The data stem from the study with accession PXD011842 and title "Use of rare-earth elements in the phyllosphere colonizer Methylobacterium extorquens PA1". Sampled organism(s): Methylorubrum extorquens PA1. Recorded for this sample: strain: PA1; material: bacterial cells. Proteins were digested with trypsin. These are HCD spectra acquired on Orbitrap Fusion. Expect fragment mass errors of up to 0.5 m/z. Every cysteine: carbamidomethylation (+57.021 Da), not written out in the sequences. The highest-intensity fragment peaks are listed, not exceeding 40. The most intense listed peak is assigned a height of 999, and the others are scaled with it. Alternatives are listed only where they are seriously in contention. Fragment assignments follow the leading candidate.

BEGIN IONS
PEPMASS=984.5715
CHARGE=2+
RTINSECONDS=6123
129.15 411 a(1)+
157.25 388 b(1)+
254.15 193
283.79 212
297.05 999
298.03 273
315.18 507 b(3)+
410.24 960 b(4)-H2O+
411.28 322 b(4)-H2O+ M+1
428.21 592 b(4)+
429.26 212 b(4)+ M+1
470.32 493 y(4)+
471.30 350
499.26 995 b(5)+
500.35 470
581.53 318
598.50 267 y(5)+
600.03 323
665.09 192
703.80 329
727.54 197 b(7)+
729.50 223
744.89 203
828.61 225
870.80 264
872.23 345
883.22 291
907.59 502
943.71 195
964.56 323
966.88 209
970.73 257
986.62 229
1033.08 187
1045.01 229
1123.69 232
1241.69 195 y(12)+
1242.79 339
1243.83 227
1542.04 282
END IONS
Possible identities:
1. (+43.01)-LASIALDGTDVASIKPLLK - 40%